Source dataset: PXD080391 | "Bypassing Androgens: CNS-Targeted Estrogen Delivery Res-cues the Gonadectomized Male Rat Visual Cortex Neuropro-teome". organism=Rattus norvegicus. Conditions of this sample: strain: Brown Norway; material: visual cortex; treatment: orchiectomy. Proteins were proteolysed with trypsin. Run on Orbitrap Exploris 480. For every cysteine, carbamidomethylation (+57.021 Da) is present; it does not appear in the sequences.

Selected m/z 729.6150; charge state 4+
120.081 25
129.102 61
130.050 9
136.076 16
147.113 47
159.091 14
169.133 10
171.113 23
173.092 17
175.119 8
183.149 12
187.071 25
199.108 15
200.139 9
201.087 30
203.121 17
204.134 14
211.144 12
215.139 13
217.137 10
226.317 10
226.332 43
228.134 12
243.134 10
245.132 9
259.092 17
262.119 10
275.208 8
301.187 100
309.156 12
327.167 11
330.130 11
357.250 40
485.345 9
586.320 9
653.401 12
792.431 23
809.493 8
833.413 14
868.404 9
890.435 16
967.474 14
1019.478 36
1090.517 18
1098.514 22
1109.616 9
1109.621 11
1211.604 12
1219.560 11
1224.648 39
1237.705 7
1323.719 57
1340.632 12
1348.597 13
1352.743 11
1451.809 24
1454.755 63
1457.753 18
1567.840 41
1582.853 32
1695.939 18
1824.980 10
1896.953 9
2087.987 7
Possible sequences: {"KLNFNSEGEAEELMVDNWRPAQPLK": 0.99}
Molecular formula: C128H199N35O41S; Mass error: +0.9 ppm; Bond coverage: 14 of 24; Source protein: Carbonic anhydrase 2 (Ca2, P27139); Location: 227-251; Order not fixed by the main ion series: K1-E7, N17-W18, P20-Q22, P23-L24
Annotated peaks:
120.081 25 F immonium
129.102 61 y1-H2O
130.050 9 none
136.076 16 none
147.113 47 y1
159.091 14 W immonium
169.133 10 none
171.113 23 none
173.092 17 none
175.119 8 none
183.149 12 none
187.071 25 none
199.108 15 none
200.139 9 none
201.087 30 none
203.121 17 none
204.134 14 none
211.144 12 none
215.139 13 none
217.137 10 none
226.317 10 none
226.332 43 none
228.134 12 none
243.134 10 none
245.132 9 none
259.092 17 none
262.119 10 none
275.208 8 none
301.187 100 none
309.156 12 none
327.167 11 none
330.130 11 internal-EAE
357.250 40 y3
485.345 9 none
586.320 9 none
653.401 12 y6
792.431 23 none
809.493 8 y7
833.413 14 b7
868.404 9 none
890.435 16 b8
967.474 14 none
1019.478 36 b9
1090.517 18 b10
1098.514 22 none
1109.616 9 none
1109.621 11 y9
1211.604 12 none
1219.560 11 b11
1224.648 39 y10
1237.705 7 none
1323.719 57 y11
1340.632 12 none
1348.597 13 b12
1352.743 11 none
1451.809 24 none
1454.755 63 y12
1457.753 18 none
1567.840 41 y13
1582.853 32 none
1695.939 18 none
1824.980 10 none
1896.953 9 y16
2087.987 7 none